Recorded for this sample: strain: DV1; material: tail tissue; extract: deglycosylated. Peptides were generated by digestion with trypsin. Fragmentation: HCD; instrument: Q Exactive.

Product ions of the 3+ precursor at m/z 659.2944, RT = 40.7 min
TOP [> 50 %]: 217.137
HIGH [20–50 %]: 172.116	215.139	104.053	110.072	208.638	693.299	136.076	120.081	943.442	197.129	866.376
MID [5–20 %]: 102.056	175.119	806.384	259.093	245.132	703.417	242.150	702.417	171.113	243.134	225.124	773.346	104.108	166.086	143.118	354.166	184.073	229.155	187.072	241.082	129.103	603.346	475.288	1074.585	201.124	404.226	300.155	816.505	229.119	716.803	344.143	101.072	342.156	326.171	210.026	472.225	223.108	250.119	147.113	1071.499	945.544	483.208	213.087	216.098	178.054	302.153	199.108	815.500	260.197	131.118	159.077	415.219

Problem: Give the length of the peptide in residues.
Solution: Its length is 16 residues.

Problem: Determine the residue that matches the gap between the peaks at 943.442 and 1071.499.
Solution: Observed difference: 128.057. Matching residue: glutamine (Q). Residue mass: 128.059.

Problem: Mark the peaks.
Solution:
217.137: a2
104.053: Imm-M
110.072: Imm-H
693.299: y5
943.442: y7
866.376: y14²⁺
102.056: Imm-E
175.119: y1
806.384: y6
245.132: b2
773.346: y12²⁺
404.226: y3
300.155: LGE internal
716.803: y11²⁺
344.143: LDD internal
101.072: Imm-Q
472.225: y7²⁺
1071.499: y8
302.153: b3

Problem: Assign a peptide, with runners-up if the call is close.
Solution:
#1 MLGELDDMQHLC(cam)ETQR (confident, 99%)

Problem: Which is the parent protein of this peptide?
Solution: Paramyosin (A0A1I8I3Y4), residues 2049 to 2064; it is shared, with other genes numbering 2.

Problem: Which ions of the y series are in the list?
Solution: y1, y3, y5, y6, y7, y8, y11, y12 and y14.

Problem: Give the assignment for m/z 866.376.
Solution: m/z 866.376 represents y14²⁺, namely the last 14 residues (GELDDMQHLCETQR), charge 2+.